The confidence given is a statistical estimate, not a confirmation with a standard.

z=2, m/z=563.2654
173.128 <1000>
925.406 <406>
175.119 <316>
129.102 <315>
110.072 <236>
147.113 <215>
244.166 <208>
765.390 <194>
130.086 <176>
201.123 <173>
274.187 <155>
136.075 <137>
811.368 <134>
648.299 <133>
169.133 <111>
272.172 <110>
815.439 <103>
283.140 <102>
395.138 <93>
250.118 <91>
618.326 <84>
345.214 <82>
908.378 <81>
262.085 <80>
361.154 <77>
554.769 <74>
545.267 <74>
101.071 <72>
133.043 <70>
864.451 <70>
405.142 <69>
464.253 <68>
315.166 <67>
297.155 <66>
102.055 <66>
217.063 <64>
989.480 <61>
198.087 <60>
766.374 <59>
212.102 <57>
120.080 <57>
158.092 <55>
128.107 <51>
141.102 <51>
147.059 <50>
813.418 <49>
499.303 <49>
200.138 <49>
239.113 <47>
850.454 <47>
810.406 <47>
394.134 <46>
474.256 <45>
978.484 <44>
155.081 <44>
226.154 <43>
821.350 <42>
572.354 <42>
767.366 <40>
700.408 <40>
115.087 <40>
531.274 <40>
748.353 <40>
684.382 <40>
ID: SINYC(+71.04)ETPK (prob. 0.90)
PTMs: propionamide on C5
Chemical formula: C48H76N12O17S
Calculated mass: 1124.5172 Da
Matched intensity: 49%
Bonds covered: 7 of 8
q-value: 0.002
Order not fixed by the main ion series: S1-I2
Fragment ions: 102.055 is Imm-E, 129.102 is y1-18, 130.086 is y1-17, 136.075 is Imm-Y, 147.113 is y1, 173.128 is a2, 201.123 is b2, 226.154 is y2-18, 244.166 is y2, 297.155 is b3-18, 315.166 is b3, 345.214 is y3, 405.142 is internal C(+71.04)ET, 474.256 is y4, 648.299 is y5, 811.368 is y6, 908.378 is y7-17, 925.406 is y7

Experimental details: Source species: Mus musculus. Sample conditions: genotype: wild type; material: skeletal muscle; extract: integral membrane fraction (carbonate-extracted); time: adult. Peptides were produced with trypsin as the protease.